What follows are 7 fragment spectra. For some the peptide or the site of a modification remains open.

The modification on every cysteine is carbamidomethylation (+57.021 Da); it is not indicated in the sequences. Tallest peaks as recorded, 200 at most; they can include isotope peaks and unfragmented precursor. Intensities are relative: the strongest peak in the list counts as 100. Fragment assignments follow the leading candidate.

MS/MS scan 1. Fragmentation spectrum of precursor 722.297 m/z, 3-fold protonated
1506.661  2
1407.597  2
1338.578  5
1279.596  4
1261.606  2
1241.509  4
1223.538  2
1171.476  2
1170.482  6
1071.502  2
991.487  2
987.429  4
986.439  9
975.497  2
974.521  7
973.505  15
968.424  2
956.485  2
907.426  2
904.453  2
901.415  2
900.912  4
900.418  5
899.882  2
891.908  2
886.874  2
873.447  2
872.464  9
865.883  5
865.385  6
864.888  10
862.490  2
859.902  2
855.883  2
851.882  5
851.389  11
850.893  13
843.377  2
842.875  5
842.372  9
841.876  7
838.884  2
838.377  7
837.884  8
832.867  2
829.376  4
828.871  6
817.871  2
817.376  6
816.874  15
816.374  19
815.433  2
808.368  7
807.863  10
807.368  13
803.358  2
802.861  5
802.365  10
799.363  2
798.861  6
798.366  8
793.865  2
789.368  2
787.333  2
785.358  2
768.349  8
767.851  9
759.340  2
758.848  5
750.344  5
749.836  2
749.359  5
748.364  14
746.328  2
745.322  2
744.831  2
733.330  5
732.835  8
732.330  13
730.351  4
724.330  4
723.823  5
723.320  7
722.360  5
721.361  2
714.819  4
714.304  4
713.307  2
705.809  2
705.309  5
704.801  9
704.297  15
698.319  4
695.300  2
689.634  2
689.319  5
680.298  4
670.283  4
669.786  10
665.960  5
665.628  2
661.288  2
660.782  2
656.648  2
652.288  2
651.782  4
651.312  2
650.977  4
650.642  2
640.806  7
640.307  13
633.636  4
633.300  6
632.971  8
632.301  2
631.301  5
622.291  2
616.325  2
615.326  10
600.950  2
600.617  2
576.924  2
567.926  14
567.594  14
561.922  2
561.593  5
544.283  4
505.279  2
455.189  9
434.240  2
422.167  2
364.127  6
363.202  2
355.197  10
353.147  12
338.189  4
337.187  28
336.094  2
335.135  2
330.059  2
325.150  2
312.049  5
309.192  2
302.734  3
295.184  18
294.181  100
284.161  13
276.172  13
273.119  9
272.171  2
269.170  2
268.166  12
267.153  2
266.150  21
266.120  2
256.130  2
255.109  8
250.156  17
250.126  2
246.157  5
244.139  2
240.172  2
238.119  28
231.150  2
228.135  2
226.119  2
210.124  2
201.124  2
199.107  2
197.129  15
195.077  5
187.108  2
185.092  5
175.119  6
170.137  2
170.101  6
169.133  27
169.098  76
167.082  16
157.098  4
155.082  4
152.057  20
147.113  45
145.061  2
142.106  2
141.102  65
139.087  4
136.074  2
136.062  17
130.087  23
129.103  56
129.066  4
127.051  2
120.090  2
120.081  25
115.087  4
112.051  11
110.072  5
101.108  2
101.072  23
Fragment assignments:
y1 147.113
y2 294.181
y8 748.364
y9 904.453
y13²⁺ 651.782
y14²⁺ 680.298
b2 169.098
b3 268.166
y1-H2O 129.103
y1-NH3 130.087
y2-H2O 276.172
y8-H2O 730.351
y10-H3PO4 973.505
y14-H3PO4 1261.606
y14-H3PO4²⁺ 631.301
y16-H3PO4²⁺ 732.330
y17-H3PO4²⁺ 767.851
y18-H3PO4²⁺ 816.374
y19-H3PO4²⁺ 899.882
b3-H2O 250.156
b4-H3PO4 337.187
b5-H3PO4 434.240
b6-H3PO4 505.279
b20-H3PO4²⁺ 886.874
a2 141.102
a3 240.172
internal-GA-CO 101.072
internal-GS-H2O 127.051
internal-GA 129.066
internal-GS 145.061
internal-PG 155.082
internal-PV-CO 169.133
internal-PV 197.129
internal-PGA 226.119
internal-PAS-H2O 238.119
internal-PAS 256.130
internal-S(+79.97)PA 336.094
internal-PVS(+79.97) 364.127
internal-PGAGGD 455.189
immonium K 101.108
immonium F 120.081
a2 13C 142.106
b2 13C 170.101
internal-PV-CO 13C 170.137
b3 13C 269.170
y2 13C 295.184
b4-H3PO4 13C 338.189
y13²⁺ 13C 652.288
y16-H3PO4²⁺ 13C 732.835
y16-H3PO4²⁺ 13C2 733.330
y17-H3PO4²⁺ 13C 768.349
y18-H3PO4²⁺ 13C 816.874
y18-H3PO4²⁺ 13C2 817.376
y18-H3PO4²⁺ 13C3 817.871
Suggested sequence: APVS(+79.97)PASDGGSSS(+79.97)RPGAGGDFK as its M+1 isotope 0.25; or APVS(+79.97)PASDGGS(+79.97)SSRPGAGGDFK as its M+1 isotope 0.25; or APVS(+79.97)PASDGGSS(+79.97)SRPGAGGDFK as its M+1 isotope 0.20; or APVS(+79.97)PAS(+79.97)DGGSSSRPGAGGDFK as its M+1 isotope 0.20
Same sequence; the site is what is uncertain.
Observed mass: 2163.869 Da (M+1 peak)

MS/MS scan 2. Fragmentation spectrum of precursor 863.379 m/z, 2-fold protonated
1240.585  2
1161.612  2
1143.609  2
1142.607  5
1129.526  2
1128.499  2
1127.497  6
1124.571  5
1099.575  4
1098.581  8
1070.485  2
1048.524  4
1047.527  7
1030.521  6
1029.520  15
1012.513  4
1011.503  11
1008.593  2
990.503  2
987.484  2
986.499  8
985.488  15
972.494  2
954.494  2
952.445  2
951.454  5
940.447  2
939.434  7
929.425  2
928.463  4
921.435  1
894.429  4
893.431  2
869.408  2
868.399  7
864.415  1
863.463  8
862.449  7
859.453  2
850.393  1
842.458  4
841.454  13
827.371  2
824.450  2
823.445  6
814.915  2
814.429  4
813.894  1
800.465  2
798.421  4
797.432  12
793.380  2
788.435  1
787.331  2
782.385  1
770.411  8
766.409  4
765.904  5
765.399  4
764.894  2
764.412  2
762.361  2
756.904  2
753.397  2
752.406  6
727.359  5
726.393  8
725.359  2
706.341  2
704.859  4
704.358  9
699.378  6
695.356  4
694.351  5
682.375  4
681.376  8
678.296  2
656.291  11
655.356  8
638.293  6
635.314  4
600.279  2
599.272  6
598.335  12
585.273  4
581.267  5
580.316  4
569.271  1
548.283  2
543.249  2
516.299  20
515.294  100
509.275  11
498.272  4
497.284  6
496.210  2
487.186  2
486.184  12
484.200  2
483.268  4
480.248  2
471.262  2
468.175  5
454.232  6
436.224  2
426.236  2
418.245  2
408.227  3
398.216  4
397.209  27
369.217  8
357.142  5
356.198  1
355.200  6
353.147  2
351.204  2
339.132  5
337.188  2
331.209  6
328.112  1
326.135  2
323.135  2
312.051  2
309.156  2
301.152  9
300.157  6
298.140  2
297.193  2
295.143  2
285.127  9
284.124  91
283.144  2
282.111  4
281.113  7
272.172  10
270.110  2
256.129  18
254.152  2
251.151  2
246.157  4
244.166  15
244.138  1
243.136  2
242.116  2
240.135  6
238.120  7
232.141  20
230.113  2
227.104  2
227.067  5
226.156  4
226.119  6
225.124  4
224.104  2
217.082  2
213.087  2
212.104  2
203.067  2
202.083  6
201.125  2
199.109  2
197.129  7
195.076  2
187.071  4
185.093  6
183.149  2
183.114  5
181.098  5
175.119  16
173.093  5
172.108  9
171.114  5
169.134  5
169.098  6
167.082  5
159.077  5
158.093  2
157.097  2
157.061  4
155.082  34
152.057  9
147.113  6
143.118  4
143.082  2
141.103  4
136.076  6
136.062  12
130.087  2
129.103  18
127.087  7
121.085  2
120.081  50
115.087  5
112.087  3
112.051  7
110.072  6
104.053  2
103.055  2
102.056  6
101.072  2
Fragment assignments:
y1 175.119
y2 232.141
y3 331.209
y4 418.245
y5 515.294
y8 868.399
y9 939.434
y10 1070.485
y11 1127.497
y12 1240.585
y15²⁺ 762.361
b2 203.067
b4 357.142
b5 486.184
b6 599.272
b7 656.291
b8 787.331
y1-NH3 158.093
y5-H2O 497.284
y5-NH3 498.272
y6-H3PO4 598.335
y6-H2O 678.296
y7-H3PO4 699.378
y8-H3PO4 770.411
y8-H2O 850.393
y9-H3PO4 841.454
y10-H3PO4 972.494
y11-H3PO4 1029.520
y12-H3PO4 1142.607
b3-H2O 282.111
b4-H2O 339.132
b5-H2O 468.175
internal-DPG 270.110
internal-PGE 284.124
internal-GEL 300.157
internal-PGEL 397.209
internal-PGELG 454.232
internal-PGELGM 585.273
immonium E 102.056
immonium M 104.053
immonium R-NH3 112.087
internal-PGE 13C 285.127
internal-PGEL 13C 398.216
b5 13C 487.186
y5 13C 516.299
b6 13C 600.279
y9-H3PO4 13C 842.458
y8 13C 869.408
y11-H3PO4 13C 1030.521
y11 13C 1128.499
y12-H3PO4 13C 1143.609
Suggested sequence: SDPGELGMAATT(+79.97)PSVGR 0.98
Mods: phosphorylation on T12 | Calculated mass: 1724.7441 Da | Bonds covered: 12 of 16 | Observed mass: 1724.743 Da

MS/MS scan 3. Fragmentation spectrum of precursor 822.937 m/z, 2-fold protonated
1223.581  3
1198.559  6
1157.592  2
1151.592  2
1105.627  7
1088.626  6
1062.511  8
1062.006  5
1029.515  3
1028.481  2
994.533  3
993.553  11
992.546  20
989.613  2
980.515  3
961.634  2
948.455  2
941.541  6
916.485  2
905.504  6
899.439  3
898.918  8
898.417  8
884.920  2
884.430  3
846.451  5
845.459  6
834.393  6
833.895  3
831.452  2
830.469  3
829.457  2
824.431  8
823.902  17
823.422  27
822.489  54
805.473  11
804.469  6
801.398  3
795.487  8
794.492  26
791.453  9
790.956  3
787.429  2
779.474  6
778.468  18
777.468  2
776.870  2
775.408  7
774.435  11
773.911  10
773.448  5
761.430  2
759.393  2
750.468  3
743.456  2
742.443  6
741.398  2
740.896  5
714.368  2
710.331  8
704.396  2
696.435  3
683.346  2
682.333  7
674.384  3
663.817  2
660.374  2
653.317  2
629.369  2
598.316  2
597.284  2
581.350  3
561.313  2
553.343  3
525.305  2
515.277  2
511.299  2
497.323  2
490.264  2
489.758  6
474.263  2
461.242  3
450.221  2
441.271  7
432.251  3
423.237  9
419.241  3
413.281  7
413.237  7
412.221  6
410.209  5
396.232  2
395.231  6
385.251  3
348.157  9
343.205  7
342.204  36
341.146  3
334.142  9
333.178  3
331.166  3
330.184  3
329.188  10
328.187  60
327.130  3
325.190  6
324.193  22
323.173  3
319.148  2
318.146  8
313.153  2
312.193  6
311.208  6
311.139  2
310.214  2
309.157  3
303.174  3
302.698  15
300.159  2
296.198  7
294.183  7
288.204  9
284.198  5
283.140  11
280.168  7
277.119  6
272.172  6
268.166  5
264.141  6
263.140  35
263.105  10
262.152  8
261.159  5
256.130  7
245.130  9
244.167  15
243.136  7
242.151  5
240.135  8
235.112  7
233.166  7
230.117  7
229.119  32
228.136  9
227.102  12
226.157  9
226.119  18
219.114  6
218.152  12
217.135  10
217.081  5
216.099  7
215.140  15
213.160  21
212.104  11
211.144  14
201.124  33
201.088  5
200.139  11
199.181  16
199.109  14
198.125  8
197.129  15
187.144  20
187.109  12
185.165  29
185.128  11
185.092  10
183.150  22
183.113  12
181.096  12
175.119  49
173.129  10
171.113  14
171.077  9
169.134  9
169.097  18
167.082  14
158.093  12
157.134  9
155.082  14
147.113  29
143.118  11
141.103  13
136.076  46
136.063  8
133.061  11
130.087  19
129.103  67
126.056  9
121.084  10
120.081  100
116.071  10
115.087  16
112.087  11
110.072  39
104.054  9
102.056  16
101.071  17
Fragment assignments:
y1 147.113
y2 218.152
y3 333.178
b2 213.160
b3 328.187
b4 441.271
y1-H2O 129.103
y1-NH3 130.087
y2-H2O 200.139
y2-NH3 201.124
y7-H3PO4 742.443
y8-H3PO4 905.504
y9-H3PO4 992.546
y10-H3PO4 1105.627
a2 185.165
p-H3PO4²⁺ 773.448
immonium Y 136.076
b3 13C 329.188
y9-H3PO4 13C 993.553
Suggested sequence: VLDLISYIS(+79.97)KVDAK as its M+1 isotope 0.60; or VLDLIS(+79.97)YISKVDAK as its M+1 isotope 0.20
Same sequence; the site is what is uncertain.
Observed mass: 1643.859 Da (M+1 peak)

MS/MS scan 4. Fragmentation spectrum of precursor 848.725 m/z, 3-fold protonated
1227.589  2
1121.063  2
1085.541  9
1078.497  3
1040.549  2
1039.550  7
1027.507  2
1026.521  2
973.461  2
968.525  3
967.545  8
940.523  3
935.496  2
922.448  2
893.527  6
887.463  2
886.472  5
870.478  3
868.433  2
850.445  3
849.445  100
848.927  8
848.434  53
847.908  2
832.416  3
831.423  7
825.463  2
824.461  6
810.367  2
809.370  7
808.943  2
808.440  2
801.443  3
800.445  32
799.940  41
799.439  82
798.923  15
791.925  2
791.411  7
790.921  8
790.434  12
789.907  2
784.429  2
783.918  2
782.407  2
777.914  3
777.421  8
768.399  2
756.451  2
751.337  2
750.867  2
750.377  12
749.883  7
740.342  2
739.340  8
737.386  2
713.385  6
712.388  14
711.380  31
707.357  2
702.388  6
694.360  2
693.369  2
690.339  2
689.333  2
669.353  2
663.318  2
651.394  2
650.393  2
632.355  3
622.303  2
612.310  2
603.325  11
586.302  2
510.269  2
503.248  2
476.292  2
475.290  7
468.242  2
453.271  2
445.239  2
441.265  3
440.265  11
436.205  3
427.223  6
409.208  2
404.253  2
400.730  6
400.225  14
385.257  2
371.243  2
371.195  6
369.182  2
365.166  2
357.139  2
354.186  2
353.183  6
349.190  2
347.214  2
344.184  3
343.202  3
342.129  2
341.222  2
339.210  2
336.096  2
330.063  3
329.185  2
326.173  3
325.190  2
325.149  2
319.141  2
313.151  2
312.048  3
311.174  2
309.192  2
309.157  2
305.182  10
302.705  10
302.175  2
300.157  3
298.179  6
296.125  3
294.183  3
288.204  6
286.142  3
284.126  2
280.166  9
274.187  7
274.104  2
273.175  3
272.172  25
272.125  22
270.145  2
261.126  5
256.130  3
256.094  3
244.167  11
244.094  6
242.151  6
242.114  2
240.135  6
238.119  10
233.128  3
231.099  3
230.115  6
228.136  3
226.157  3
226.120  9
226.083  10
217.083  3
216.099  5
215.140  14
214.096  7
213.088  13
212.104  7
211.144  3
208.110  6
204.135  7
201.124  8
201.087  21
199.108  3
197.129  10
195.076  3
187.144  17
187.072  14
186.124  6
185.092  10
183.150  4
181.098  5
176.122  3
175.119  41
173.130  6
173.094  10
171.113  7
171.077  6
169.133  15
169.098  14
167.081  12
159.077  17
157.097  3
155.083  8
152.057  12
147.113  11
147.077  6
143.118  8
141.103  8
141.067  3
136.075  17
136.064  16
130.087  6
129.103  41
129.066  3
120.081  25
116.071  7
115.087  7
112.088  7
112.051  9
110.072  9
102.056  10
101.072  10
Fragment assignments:
y1 175.119
y2 288.204
y5 603.325
y6 702.388
y7 799.439
y7²⁺ 400.225
y8 870.478
y9 967.545
b2 187.072
b3 274.104
b10 1078.497
y5-NH3 586.302
y7-NH3 782.407
y8-NH3²⁺ 427.223
y16-H3PO4²⁺ 789.907
b3-H2O 256.094
b4-H2O 357.139
b15-H3PO4²⁺ 739.340
a2 159.077
internal-DVG 272.125
internal-PVN 311.174
internal-S(+79.97)PA 336.096
immonium R-NH3 112.088
immonium F 120.081
y1 13C 176.122
y7²⁺ 13C 400.730
y7 13C 800.445
y7 13C2 801.443
Suggested sequence: DASTSFTRPDVGSSS(+79.97)PAPVNNSLR as its M+2 isotope 0.40; or DASTSFTRPDVGSS(+79.97)SPAPVNNSLR as its M+2 isotope 0.10; or DASTSFTRPDVGS(+79.97)SSPAPVNNSLR as its M+2 isotope 0.10; or DAS(+79.97)TSFTRPDVGSSSPAPVNNSLR as its M+2 isotope 0.10
Same sequence; the site is what is uncertain.
Observed mass: 2543.153 Da (M+2 peak)

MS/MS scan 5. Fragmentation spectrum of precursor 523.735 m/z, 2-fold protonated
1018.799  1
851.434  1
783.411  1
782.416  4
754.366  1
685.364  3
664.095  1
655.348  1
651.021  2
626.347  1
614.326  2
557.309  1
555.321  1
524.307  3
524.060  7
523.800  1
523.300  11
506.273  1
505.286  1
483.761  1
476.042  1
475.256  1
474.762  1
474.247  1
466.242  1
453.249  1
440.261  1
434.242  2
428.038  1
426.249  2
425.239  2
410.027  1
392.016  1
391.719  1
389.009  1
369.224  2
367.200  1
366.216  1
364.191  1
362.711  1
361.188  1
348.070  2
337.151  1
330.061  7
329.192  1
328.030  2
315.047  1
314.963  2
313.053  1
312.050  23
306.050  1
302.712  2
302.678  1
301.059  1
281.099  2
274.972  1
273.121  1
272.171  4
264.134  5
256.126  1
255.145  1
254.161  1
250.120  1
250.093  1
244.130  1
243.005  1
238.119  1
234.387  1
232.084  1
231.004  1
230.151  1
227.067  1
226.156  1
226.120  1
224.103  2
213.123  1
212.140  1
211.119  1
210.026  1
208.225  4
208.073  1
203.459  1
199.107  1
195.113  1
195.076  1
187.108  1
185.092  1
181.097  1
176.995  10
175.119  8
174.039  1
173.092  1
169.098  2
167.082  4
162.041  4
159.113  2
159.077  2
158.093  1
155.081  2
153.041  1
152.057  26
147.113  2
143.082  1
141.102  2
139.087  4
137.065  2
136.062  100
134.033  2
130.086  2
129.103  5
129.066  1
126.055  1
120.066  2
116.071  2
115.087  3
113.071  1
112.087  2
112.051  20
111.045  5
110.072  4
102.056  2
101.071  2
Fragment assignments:
y1 175.119
y2 272.171
y3 369.224
y5 557.309
y6 614.326
y7 685.364
b2 195.113
y1-NH3 158.093
y2-H2O 254.161
y2-NH3 255.145
y4-NH3 453.249
y9-H3PO4 851.434
b3-H3PO4 264.134
immonium R-NH3 112.087
Suggested sequence: PPS(+79.97)AGSTPPR 0.65; or PS(+79.97)PAGSTPPR 0.10
The order of two neighbouring residues is in doubt.
Observed mass: 1045.455 Da

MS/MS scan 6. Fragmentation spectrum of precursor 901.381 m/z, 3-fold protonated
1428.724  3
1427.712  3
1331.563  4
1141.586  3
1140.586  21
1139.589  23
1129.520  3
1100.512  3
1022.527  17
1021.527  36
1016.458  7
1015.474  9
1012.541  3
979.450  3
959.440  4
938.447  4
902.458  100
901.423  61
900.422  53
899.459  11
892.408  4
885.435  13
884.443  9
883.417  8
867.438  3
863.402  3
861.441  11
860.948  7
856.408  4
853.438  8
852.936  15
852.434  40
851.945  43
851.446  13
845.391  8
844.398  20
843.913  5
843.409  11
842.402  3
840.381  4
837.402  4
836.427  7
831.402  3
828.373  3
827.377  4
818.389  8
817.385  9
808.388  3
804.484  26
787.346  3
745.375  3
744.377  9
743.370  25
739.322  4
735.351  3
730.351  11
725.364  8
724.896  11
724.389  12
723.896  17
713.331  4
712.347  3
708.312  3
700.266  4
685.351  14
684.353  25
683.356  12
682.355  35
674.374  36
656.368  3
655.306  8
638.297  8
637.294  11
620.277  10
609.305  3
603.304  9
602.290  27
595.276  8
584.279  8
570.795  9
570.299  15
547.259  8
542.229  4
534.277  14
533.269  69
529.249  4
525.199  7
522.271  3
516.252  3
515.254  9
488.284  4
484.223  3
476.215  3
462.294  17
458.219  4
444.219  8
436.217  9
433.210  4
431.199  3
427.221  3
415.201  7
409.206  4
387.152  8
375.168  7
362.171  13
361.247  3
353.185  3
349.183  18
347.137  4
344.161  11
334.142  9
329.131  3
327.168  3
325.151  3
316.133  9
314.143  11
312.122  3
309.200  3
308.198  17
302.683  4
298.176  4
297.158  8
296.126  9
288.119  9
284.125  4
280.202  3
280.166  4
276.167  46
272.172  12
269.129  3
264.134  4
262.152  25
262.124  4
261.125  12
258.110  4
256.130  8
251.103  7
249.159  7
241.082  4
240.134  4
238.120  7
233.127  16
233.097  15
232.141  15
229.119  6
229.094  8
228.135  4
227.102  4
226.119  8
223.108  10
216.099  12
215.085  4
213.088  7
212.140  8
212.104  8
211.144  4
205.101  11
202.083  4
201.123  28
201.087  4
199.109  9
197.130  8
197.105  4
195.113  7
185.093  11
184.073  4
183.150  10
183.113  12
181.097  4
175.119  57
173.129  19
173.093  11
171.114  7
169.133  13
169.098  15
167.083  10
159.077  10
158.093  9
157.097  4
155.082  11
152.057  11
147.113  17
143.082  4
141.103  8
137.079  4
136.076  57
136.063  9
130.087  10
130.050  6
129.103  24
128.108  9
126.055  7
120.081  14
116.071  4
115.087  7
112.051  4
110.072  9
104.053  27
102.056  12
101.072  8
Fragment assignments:
y1 175.119
y2 262.152
y3 349.183
y4 436.217
y5 533.269
y6 700.266
b2 201.123
b4 433.210
b5 547.259
y1-NH3 158.093
y5-H2O 515.254
y6-H3PO4 602.290
y7-H3PO4 730.351
y8-H3PO4 844.398
y13-H3PO4 1331.563
b2-H2O 183.113
b4-H2O 415.201
b5-H2O 529.249
a2 173.129
internal-TMT-H2O 316.133
internal-MTN-H2O 329.131
internal-TMT 334.142
internal-PYT-H2O 344.161
internal-MTN 347.137
internal-PYT 362.171
internal-NPY 375.168
internal-TNPY 476.215
immonium Q 101.072
immonium M 104.053
immonium Y 136.076
immonium Y 13C 137.079
y5 13C 534.277
Suggested sequence: VTMTNPYTSYLDSNGNNQS(+79.97)PSSSR as its M+2 isotope 0.80; or VTMTNPYTSYLDSN(+0.98)GNNQS(+79.97)PSSSR as its M+1 isotope 0.05
A deamidated peptide is hard to tell from a heavier isotope of the unmodified one.
Observed mass: 2701.121 Da (M+2 peak)

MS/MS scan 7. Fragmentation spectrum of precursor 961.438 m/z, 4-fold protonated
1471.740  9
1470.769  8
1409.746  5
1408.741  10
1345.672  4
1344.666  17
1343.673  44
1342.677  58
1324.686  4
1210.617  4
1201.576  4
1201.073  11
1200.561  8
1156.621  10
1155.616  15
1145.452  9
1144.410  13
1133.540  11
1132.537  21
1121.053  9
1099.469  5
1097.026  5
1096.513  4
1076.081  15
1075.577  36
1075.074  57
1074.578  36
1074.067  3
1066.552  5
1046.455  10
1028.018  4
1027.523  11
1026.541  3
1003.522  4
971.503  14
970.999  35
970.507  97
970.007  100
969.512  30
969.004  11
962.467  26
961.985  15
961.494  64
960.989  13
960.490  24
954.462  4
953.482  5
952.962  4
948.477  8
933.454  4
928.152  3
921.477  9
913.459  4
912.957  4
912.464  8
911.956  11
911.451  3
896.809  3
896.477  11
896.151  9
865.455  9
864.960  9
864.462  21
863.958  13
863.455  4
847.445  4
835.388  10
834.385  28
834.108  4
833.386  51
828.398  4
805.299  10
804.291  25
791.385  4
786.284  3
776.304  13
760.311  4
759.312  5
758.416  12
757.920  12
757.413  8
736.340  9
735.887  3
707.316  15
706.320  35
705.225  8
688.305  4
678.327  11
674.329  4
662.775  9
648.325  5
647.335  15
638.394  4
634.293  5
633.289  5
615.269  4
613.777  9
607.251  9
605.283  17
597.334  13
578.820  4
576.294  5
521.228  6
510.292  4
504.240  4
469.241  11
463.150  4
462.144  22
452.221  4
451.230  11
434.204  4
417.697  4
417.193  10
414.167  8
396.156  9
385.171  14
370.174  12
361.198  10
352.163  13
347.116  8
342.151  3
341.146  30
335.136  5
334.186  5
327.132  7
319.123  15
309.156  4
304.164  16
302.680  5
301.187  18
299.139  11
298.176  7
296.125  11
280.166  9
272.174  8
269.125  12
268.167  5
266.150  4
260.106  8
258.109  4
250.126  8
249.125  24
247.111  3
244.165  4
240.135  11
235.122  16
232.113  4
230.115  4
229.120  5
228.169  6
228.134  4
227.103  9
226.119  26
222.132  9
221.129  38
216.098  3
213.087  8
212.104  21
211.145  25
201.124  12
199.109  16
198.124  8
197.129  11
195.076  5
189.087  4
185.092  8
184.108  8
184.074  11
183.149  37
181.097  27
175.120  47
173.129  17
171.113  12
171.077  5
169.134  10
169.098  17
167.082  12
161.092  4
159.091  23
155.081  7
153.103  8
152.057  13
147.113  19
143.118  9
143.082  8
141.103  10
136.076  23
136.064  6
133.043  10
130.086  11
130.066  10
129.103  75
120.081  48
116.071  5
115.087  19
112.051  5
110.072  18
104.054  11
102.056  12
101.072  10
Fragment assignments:
y1 175.120
y2 304.164
y4 504.240
y5 605.283
y6 736.340
y7 833.386
y7²⁺ 417.193
y10 1132.537
y12 1342.677
y13 1470.769
y13²⁺ 735.887
y16²⁺ 864.462
y17²⁺ 921.477
y18²⁺ 970.007
y19²⁺ 1027.523
y21²⁺ 1200.561
b2 189.087
b6 705.225
b7 804.291
y12-H2O 1324.686
b2-H2O 171.077
b6-H3PO4 607.251
b7-H3PO4 706.320
b7-H2O 786.284
b10-H3PO4 1046.455
b12-H2O²⁺ 662.775
a2 161.092
a7 776.304
internal-PIG 268.167
internal-PNG 269.125
internal-PTV-H2O 280.166
internal-PTV 298.176
internal-DPN 327.132
internal-PHV 334.186
internal-PQD 341.146
internal-PNGT 370.174
internal-CWD 462.144
internal-PNGTV 469.241
internal-PIGLE 510.292
internal-PNGTVK 597.334
internal-PHVPQD 674.329
internal-PTVCWD 759.312
immonium Q 101.072
immonium E 102.056
immonium M 104.054
immonium H 110.072
immonium C(cam) 133.043
immonium W 159.091
internal-PQD 13C 342.151
y7²⁺ 13C 417.697
internal-CWD 13C 463.150
internal-PTVCWD 13C 760.311
b7 13C 805.299
y7 13C 834.385
y7 13C2 835.388
y16²⁺ 13C 864.960
y16²⁺ 13C2 865.455
y18²⁺ 13C 970.507
y19²⁺ 13C 1028.018
y10 13C 1133.540
y21²⁺ 13C 1201.073
y21²⁺ 13C2 1201.576
y12 13C 1343.673
y12 13C2 1344.666
y12 13C3 1345.672
Suggested sequence: TSDS(+79.97)PHVPQDPTVCWDPNGTVKPIGLEPMTAEER as its M+2 isotope 0.65; or TS(+79.97)DSPHVPQDPTVCWDPNGTVKPIGLEPMTAEER as its M+2 isotope 0.15; or T(+79.97)SDSPHVPQDPTVCWDPNGTVKPIGLEPMTAEER as its M+2 isotope 0.10
Same sequence; the site is what is uncertain.
Observed mass: 3841.723 Da (M+2 peak)

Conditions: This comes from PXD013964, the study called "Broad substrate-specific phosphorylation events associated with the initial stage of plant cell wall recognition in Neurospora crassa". Source species: Neurospora crassa. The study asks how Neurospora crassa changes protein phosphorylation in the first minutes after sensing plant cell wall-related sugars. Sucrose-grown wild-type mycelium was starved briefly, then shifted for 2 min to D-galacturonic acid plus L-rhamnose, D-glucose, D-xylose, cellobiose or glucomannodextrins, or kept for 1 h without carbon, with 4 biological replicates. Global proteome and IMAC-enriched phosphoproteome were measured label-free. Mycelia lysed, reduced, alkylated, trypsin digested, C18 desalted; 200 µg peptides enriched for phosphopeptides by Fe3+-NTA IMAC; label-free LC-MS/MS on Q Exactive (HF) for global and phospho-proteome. The protease used was trypsin.